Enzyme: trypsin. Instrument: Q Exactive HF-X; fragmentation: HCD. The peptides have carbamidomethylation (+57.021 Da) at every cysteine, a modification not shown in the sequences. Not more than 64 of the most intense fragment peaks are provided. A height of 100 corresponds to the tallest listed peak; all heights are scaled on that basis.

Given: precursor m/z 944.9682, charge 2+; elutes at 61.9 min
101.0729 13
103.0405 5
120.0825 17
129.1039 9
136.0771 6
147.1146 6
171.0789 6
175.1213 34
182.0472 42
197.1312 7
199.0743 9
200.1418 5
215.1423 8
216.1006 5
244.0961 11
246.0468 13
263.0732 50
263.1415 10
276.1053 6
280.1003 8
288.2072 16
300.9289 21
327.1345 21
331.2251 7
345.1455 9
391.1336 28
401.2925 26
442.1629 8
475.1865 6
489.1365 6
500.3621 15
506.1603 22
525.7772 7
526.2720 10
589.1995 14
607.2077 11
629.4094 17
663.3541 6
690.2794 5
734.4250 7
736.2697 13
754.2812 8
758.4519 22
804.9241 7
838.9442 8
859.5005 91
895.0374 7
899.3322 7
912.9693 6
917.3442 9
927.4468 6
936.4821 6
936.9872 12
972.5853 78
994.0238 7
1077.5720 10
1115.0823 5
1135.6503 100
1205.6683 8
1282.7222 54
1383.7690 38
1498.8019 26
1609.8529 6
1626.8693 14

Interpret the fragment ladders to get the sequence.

A precursor at m/z 944.9682 with charge 2+ means a neutral mass of 1887.922 Da.

y series, reading in from the C-terminus, initial value water plus a proton (19.018):
y1 175.1213: +156.1035 = R
y2 288.2072: +113.0859 = L/I
y3 401.2925: +113.0853 = L/I
y4 500.3621: +99.0696 = V
y5 629.4094: +129.0473 = E
y6 758.4519: +129.0425 = E
y7 859.5005: +101.0486 = T
y8 972.5853: +113.0848 = L/I
y9 1135.6503: +163.0650 = Y
y10 1282.7222: +147.0719 = F
y11 1383.7690: +101.0468 = T
y12 1498.8019: +115.0329 = D
y13 1626.8693: +128.0674 = Q
Mass difference, last y ion to MH+: 262.06 = possibly D + M(+15.99)

b series, read from the N-terminus, beginning at a proton (1.007):
b2 263.0732: +262.0659 = possibly D + M(+15.99), or M + M
b3 391.1336: +128.0604 = Q
b4 506.1603: +115.0267 = D
b5 607.2077: +101.0474 = T
b6 754.2812: +147.0735 = F
b7 917.3442: +163.0630 = Y

So far the sequence reads [262.0659]QDTFYLTEEVLLR, with masses in place of the unread parts. Each L may be isoleucine.

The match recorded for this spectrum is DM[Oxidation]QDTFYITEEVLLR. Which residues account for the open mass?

The gap of 262.0659 is DM[Oxidation], calculated 262.062.
Total: 1887.892 Da calculated, 1887.922 Da from the precursor.

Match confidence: 99%
Labelled peaks:
- Q immonium, 101.0729
- F immonium, 120.0825
- Y immonium, 136.0771
- y1, 175.1213
- internal-IT-H2O, 197.1312
- b2-CH4SO, 199.0743
- internal-IT, 215.1423
- internal-QD-CO, 216.1006
- internal-QD, 244.0961
- b2, 263.0732
- internal-M[Oxidation]Q, 276.1053
- y2, 288.2072
- b3-CH4SO, 327.1345
- internal-QDT, 345.1455
- b3, 391.1336
- y3, 401.2925
- b4-CH4SO, 442.1629
- b4-NH3, 489.1365
- y4, 500.3621
- b4, 506.1603
- b5-H2O, 589.1995
- b5, 607.2077
- y5, 629.4094
- b6-CH4SO, 690.2794
- b6-H2O, 736.2697
- b6, 754.2812
- y6, 758.4519
- y13-H2O++, 804.9241
- y7, 859.5005
- b7-H2O, 899.3322
- precursor-CH4SO++, 912.9693
- b7, 917.3442
- y8, 972.5853
- y9, 1135.6503
- y10, 1282.7222
- y11, 1383.7690
- y12, 1498.8019
- y13, 1626.8693